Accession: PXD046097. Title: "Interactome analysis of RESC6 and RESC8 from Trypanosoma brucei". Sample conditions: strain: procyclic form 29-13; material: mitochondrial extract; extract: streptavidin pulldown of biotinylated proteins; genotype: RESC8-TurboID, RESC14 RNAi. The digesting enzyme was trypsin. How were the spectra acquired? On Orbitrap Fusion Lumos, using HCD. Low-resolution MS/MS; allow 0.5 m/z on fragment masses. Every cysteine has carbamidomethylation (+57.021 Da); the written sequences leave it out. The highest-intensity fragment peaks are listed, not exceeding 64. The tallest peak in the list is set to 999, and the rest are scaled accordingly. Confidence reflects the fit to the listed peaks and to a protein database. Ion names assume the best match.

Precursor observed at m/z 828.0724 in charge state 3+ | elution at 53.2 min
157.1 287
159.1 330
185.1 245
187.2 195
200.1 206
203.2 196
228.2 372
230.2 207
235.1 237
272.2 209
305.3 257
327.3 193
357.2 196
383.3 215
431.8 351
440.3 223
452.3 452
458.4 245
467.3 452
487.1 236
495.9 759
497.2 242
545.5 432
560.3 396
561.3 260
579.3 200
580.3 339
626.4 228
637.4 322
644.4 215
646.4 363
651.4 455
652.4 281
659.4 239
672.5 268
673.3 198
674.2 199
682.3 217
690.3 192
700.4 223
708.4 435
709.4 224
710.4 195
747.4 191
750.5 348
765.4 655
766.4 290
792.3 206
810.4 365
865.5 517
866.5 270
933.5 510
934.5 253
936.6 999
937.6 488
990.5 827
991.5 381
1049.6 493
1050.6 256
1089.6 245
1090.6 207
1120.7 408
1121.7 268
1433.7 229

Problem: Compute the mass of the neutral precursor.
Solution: That works out to 2481.195 Da: (m/z − 1.00728) × 3.

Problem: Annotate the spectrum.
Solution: 235.1 b2+, 305.3 y3+, 383.3 b8++, 431.8 b9++, 452.3 y4+, 467.3 b10++, 495.9 b11++, 545.5 b12++, 579.3 b6+, 580.3 y5+, 637.4 b14-H2O++, 646.4 b14++, 651.4 y6+, 690.3 b7-H2O+, 708.4 b7+, 709.4 b7+ isotope, 750.5 y7+, 765.4 b8+, 766.4 b8+ isotope, 865.5 y8+, 866.5 y8+ isotope, 933.5 b10+, 934.5 b10+ isotope, 936.6 y9+, 937.6 y9+ isotope, 990.5 b11+, 991.5 b11+ isotope, 1049.6 y10+, 1050.6 y10+ isotope, 1089.6 b12+, 1090.6 b12+ isotope, 1120.7 y11+, 1121.7 y11+ isotope, 1433.7 b16+

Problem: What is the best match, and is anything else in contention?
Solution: HPDGTAEGPAGVDSAAIADVAQFSAK
Estimated confidence: 99%

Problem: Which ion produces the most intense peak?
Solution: It is y9+ at m/z 936.6: the last 9 residues (ADVAQFSAK), charge 1+.

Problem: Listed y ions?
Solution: y3, y4, y5, y6, y7, y8, y9, y10 and y11.

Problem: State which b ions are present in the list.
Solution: b2, b6, b7, b8, b9, b10, b11, b12, b14 and b16.